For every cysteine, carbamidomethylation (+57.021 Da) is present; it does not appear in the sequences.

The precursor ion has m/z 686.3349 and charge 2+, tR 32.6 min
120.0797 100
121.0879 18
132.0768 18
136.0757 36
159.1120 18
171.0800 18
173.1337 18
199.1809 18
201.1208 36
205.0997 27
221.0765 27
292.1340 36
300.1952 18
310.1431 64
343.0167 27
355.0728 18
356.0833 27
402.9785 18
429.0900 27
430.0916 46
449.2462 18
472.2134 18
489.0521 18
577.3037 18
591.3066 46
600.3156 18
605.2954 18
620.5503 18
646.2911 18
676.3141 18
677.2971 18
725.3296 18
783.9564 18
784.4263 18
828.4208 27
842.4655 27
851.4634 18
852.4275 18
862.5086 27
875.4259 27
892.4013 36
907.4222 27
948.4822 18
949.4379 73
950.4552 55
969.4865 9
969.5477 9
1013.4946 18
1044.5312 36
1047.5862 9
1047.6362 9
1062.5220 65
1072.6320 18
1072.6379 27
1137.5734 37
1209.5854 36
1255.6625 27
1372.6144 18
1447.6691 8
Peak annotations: y3 +FGS (310.1431), y10 (1137.5734), b5 (591.3066), b8 +DWG (949.4379), b9 +L (1062.5220), b10 +F (1209.5854), b10(2+) (605.2954), y3-H2O (292.1340), y8-H2O (892.4013), b9-H2O (1044.5312), immonium F (120.0797)
Proposed sequence: SFKVEDWGLFGS 0.90
Modifications: none
Elemental formula: C65H90N14O19
Calculated mass: 1370.6507 Da
Cleavages seen: 5 of 11
Order taken from the database: S1-F2, K3-E5, D6-G8, G11-S12

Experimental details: Conditions of this sample: organism: Schwanniomyces etchellsii; strain: CECT 11406; material: yeast cells. Digested with trypsin. Which instrument? TripleTOF 6600+.